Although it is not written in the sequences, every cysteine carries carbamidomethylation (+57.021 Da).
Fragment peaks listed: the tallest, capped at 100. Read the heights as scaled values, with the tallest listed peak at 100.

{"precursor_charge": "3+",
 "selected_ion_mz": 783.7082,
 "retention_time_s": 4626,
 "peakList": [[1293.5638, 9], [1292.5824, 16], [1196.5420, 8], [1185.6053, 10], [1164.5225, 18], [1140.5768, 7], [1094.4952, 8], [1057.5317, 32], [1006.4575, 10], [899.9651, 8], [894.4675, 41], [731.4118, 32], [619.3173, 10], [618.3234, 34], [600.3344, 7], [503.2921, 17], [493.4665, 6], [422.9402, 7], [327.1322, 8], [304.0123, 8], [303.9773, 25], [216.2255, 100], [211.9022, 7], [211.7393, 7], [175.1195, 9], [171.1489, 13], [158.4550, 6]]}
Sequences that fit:
* SREYQLNDSAQYYLDSLQR (0.90)
Modified residues: none
Formula: C101H153N29O36
Precursor error: -0.2 ppm
Cleavages seen: 8 of 18
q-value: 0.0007
Source protein: Guanine nucleotide-binding protein G(o) subunit alpha (gnao1b, Q6P967)
Measured neutral mass: 2348.103 Da
Residues the ladder does not order: S1-D8, S9-A10, S16-Q18
Peaks accounted for:
y(1) 175.1195
internal-YY 327.1322
y(4) 503.2921
y(5) 618.3234
y(6) 731.4118
y(7) 894.4675
b(8) 1006.4575
y(8) 1057.5317
b(10) 1164.5225
y(9) 1185.6053
b(11) 1292.5824

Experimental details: Species sampled: Danio rerio. Recorded for this sample: material: photoreceptor outer segments (retina); genotype: wild type sibling; time: adult, 5 months; extract: sucrose gradient enriched outer segments. For digestion, trypsin was used. For these measurements the instrument was Q Exactive HF and fragmentation was done by HCD.